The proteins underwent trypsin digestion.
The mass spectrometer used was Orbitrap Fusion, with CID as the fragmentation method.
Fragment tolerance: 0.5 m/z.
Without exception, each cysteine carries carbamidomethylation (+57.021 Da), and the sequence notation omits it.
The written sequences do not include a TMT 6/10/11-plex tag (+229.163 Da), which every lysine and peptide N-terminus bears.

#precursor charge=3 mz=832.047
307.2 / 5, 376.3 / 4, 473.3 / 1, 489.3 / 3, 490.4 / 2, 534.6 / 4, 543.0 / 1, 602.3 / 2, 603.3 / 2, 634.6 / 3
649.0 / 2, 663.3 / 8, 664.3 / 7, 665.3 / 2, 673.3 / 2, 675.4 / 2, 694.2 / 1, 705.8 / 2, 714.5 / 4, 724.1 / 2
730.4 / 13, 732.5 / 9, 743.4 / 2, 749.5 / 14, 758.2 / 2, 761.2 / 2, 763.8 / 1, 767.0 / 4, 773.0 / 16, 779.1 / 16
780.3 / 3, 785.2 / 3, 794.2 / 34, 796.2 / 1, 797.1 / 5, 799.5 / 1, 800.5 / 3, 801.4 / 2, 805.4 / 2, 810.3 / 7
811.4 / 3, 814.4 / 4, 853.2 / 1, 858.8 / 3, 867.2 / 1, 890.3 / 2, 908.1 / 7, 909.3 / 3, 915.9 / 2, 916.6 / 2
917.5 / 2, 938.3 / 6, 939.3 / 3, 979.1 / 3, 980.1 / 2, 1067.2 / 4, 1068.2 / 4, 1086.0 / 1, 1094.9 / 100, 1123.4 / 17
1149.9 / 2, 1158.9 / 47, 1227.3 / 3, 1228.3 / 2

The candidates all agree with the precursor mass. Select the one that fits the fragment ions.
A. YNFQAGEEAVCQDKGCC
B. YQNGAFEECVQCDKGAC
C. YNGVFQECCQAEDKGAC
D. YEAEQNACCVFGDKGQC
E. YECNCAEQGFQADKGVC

Select C (YNGVFQECCQAEDKGAC). Number of matched b and y ions: 3 for A, 11 for B, 17 for C, 4 for D and 2 for E.

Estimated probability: 99%
Fragment ions: y5+ (779.1), y6+ (908.1), y7+ (979.1), b4+ (663.3), b5+ (810.3), b6+ (938.3), b7+ (1067.2), b8+ (1227.3), b10++ (758.2), b11++ (794.2), b14++ (1094.9), b15++ (1123.4), b16++ (1158.9), b5+ iso1 (811.4), y6+ iso1 (909.3), b6+ iso1 (939.3), y7+ iso1 (980.1), b8+ iso1 (1228.3)